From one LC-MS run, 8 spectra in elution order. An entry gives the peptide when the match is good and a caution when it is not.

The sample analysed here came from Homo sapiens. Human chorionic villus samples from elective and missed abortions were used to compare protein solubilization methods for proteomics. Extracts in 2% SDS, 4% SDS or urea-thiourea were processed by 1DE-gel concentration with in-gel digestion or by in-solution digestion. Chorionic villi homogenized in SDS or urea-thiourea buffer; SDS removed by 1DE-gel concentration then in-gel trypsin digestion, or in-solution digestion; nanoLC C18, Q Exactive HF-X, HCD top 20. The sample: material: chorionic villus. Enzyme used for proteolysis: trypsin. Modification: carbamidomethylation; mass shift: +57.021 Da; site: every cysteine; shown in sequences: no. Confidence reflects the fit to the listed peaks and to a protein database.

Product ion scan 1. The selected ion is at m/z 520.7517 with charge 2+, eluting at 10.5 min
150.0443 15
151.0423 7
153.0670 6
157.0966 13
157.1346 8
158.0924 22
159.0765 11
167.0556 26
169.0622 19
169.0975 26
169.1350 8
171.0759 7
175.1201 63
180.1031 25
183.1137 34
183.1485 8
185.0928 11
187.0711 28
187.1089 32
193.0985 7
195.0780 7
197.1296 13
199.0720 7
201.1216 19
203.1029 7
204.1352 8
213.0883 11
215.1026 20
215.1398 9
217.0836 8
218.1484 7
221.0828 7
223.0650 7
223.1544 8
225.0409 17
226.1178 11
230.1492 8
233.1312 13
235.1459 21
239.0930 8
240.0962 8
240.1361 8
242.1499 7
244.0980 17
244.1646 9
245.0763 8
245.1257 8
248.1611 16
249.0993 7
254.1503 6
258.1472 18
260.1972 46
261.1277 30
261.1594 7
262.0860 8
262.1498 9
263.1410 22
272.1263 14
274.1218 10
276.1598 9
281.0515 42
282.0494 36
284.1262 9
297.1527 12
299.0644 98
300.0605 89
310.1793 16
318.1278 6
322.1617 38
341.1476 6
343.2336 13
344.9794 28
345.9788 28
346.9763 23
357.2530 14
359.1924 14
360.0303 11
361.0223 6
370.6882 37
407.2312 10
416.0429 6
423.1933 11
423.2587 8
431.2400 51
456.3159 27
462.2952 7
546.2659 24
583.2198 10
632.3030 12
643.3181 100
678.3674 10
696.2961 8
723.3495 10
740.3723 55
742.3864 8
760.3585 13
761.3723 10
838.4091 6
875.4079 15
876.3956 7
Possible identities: {"TTCTDTLTK": "good"}
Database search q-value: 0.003
From protein: Collectin-12 (COLEC12, Q5KU26)
Protein positions: 369-377
Neutral mass: 1039.489 Da
Assigned peaks:
- b(2)-H2O, 185.0928
- b(2), 203.1029
- y(2)-H2O, 230.1492
- y(2), 248.1611
- y(3)-H2O, 343.2336
- y(4), 462.2952
- y(6), 678.3674
Likely also present: EGIPPDQQR, charge 2, m/z 520.26; its peaks: y(1) 175.1201, b(2) 187.0711, y(3) 431.2400, y(4) 546.2659, y(5) 643.3181, y(6) 740.3723

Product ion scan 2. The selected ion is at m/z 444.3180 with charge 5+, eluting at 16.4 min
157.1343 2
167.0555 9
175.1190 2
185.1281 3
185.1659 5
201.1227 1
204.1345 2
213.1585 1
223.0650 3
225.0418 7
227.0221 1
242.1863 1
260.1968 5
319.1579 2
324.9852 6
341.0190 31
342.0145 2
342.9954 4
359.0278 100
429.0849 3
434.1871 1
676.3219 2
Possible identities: none found
Neutral mass: 2216.554 Da

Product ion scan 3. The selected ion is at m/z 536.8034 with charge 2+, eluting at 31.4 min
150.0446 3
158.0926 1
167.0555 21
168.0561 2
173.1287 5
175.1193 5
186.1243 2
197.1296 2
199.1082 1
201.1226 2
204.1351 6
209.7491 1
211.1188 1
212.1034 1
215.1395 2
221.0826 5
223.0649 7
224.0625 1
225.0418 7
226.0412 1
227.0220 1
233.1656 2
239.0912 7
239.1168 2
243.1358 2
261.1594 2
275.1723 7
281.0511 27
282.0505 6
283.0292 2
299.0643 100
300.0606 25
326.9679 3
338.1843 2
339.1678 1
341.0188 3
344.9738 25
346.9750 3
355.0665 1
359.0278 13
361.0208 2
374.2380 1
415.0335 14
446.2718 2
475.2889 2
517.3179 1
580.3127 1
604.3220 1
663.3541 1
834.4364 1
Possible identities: {"QQVLETVAGK": "good"}
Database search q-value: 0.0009
From protein: Vascular endothelial growth factor receptor 1 (FLT1, P17948)
Protein positions: 341-350
Neutral mass: 1071.592 Da
Assigned peaks:
- y(2)-H2O, 186.1243
- y(2), 204.1351
- b(2)-H2O, 239.1168
- y(3), 275.1723
- b(3)-H2O, 338.1843
- b(3)-NH3, 339.1678
- y(4), 374.2380
- y(5), 475.2889
- b(5)-H2O, 580.3127

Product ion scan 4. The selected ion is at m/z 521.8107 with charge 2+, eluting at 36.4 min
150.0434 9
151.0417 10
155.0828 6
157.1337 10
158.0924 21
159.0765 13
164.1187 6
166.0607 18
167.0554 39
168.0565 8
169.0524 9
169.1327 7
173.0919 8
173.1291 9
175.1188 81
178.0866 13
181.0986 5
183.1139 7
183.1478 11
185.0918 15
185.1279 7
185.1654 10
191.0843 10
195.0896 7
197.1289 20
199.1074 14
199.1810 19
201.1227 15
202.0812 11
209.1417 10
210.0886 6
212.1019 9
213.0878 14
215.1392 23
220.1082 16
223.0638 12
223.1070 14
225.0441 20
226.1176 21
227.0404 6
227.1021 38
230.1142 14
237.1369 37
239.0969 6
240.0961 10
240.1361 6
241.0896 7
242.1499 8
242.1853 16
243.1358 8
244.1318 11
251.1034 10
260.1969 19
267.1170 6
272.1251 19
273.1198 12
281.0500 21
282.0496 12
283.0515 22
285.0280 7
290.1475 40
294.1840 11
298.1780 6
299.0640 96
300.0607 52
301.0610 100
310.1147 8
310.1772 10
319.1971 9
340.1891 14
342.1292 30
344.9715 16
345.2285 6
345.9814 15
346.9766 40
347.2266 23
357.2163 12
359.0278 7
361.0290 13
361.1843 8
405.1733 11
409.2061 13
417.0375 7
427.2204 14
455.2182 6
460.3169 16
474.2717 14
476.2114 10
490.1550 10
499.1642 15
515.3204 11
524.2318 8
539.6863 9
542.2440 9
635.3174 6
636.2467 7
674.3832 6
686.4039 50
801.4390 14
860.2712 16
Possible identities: {"LKDPELSLK": "good"}
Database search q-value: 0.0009
From protein: Vascular endothelial growth factor receptor 1 (FLT1, P17948)
Protein positions: 29-37
Neutral mass: 1041.607 Da
Assigned peaks:
- b(2), 242.1853
- y(2), 260.1969
- b(3)-NH3, 340.1891
- y(3), 347.2266
- b(3), 357.2163
- y(4), 460.3169
- y(6), 686.4039
- y(7), 801.4390

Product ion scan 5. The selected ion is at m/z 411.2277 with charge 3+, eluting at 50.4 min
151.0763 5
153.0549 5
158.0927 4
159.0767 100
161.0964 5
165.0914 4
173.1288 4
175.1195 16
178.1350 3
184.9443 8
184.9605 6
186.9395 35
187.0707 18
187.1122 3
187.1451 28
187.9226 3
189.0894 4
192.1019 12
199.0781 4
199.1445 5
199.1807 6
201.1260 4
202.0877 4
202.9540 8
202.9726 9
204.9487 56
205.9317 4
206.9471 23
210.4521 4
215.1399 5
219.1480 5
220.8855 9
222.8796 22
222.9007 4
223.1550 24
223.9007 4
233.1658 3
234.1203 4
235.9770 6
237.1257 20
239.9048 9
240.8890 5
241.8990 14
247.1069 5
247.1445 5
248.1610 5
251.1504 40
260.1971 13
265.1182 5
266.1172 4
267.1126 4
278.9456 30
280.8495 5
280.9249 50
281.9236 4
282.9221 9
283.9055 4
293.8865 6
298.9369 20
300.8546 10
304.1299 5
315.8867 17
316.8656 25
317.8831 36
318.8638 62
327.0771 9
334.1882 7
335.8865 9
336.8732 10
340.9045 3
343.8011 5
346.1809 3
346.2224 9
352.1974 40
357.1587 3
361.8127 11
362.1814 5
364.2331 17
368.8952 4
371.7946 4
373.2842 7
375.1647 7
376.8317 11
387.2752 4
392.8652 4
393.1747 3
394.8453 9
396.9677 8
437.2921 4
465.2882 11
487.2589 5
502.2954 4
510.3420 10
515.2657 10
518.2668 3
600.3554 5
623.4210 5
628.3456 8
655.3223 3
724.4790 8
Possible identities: {"DAGTYTLHIIK": "firm"}
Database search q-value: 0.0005
From protein: Pregnancy-specific beta-1-glycoprotein 9 (PSG9, Q00887)
Protein positions: 116-126
Neutral mass: 1230.661 Da
Assigned peaks:
- a(2), 159.0767
- b(2), 187.0707
- y(3)^2, 187.1451
- y(2), 260.1971
- y(3), 373.2842
- y(4), 510.3420
- y(5), 623.4210
- y(6), 724.4790

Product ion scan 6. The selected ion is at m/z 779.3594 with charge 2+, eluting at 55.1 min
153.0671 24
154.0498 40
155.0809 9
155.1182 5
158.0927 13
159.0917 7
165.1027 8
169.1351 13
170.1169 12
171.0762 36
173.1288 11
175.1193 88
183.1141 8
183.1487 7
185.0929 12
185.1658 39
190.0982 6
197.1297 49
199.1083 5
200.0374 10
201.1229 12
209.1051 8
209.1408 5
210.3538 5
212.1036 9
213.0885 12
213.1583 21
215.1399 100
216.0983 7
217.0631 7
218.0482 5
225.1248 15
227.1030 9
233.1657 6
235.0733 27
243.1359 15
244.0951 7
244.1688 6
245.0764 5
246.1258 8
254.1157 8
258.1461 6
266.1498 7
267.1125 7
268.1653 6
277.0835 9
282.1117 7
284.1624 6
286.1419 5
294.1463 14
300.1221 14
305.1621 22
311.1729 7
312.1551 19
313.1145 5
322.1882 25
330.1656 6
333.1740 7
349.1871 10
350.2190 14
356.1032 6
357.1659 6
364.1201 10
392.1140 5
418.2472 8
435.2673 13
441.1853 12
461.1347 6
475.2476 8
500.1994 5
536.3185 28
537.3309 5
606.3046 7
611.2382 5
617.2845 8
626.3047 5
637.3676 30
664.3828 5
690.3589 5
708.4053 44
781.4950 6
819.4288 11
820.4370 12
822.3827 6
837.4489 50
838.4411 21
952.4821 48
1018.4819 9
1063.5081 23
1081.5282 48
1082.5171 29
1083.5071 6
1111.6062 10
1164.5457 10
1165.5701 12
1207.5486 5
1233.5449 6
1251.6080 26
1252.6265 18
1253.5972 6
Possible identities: {"EISM[Oxidation]EDEATTLFR": "firm"}
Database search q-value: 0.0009
From protein: Ras GTPase-activating protein 1 (RASA1, P20936)
Protein positions: 777-789
Neutral mass: 1556.704 Da
Assigned peaks:
- y(1)-NH3, 158.0927
- IS-CO internal, 173.1288
- y(1), 175.1193
- IS-H2O internal, 183.1141
- IS internal, 201.1229
- a(2), 215.1399
- SM[Oxidation]-H2O internal, 217.0631
- b(2)-H2O, 225.1248
- SM[Oxidation] internal, 235.0733
- b(2), 243.1359
- ED internal, 245.0764
- M[Oxidation]E internal, 277.0835
- y(2)-NH3, 305.1621
- b(3)-H2O, 312.1551
- y(2), 322.1882
- b(3), 330.1656
- SM[Oxidation]E internal, 364.1201
- M[Oxidation]ED internal, 392.1140
- y(3)-NH3, 418.2472
- y(3), 435.2673
- y(4), 536.3185
- y(5), 637.3676
- y(6), 708.4053
- y(7)-H2O, 819.4288
- y(7), 837.4489
- y(8), 952.4821
- y(9)-H2O, 1063.5081
- y(9), 1081.5282

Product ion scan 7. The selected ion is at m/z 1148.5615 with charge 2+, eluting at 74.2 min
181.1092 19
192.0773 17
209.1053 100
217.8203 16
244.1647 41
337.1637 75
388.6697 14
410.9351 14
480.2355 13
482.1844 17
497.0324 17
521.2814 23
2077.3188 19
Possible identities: {"AHQLAIDTYQEFEETYIPK": "tentative"}
Neutral mass: 2295.108 Da
Assigned peaks:
- a(2), 181.1092
- b(2), 209.1053
- y(2), 244.1647
- b(3), 337.1637
- b(5), 521.2814

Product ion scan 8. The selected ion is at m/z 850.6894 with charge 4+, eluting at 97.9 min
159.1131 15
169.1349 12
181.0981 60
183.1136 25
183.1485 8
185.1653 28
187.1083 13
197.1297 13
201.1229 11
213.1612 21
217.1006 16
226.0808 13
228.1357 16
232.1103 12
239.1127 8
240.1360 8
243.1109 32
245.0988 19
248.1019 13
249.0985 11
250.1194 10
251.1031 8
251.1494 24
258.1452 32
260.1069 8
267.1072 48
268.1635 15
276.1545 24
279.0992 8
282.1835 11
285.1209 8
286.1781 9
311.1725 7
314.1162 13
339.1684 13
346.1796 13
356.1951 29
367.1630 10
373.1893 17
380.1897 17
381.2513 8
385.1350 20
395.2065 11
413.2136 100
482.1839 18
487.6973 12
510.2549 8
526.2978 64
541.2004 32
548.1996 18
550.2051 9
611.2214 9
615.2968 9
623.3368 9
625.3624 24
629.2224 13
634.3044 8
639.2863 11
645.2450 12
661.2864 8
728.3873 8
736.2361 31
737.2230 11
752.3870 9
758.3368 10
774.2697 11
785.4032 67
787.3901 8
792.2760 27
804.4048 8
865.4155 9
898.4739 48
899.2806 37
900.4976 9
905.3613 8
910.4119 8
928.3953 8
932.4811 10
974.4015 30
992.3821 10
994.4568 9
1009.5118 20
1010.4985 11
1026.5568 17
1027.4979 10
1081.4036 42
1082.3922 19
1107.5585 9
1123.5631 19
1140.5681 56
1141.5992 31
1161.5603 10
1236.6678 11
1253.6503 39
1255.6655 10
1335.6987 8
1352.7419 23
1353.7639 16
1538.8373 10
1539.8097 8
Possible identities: {"LVAEVSLQNPLPVALEGCTFTVEGAGLTEEQK": "tentative"}
Neutral mass: 3398.728 Da
Assigned peaks:
- a(2), 185.1653
- b(2), 213.1612
- y(2)-NH3, 258.1452
- y(5), 634.3044
- y(7)-NH3, 787.3901
- y(7), 804.4048
- y(9), 932.4811